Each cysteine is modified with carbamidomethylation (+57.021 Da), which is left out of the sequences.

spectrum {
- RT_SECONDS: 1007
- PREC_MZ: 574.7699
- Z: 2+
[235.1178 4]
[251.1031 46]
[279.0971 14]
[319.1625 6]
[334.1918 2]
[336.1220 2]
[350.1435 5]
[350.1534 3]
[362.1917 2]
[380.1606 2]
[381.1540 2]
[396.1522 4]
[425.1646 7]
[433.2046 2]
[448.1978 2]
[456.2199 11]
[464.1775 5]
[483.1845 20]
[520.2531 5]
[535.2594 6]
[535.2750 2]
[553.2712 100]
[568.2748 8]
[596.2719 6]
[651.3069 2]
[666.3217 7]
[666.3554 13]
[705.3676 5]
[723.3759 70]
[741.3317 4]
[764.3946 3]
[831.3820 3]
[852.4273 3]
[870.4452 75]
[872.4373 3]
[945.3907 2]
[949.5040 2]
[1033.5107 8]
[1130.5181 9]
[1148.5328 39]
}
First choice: DYFGLPHDGK (confident, 99%)
Chemical formula: C53H73N13O16; Calculated mass: 1147.5298 Da; Error: -4.0 ppm; Bond coverage: 7 of 9; From protein: NADH-quinone oxidoreductase subunit H (nuoH, B2ULY6); Taxon: Akkermansia muciniphila; Observed mass: 1147.525 Da; Termini: one end was not made by the enzyme
Peaks accounted for: 235.1178 PH internal | 251.1031 a2 | 279.0971 b2 | 319.1625 y3 | 350.1435 PHD internal | 362.1917 y7²⁺ | 456.2199 y4 | 483.1845 b4 | 535.2594 y5-H2O | 553.2712 y5 | 568.2748 a5 | 596.2719 b5 | 666.3554 y6 | 705.3676 y7-H2O | 723.3759 y7 | 852.4273 y8-H2O | 870.4452 y8 | 1033.5107 y9 | 1148.5328 parent

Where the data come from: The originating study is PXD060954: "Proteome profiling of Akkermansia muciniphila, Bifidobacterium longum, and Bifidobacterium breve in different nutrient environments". The sample comes from Akkermansia muciniphila ATCC BAA-835. Sample details: strain: ATCC BAA-835; treatment: monoculture; medium: BHI base medium; material: cell pellet; time: 24 h. Proteins were digested with trypsin. Mass spectrometer used: timsTOF Pro.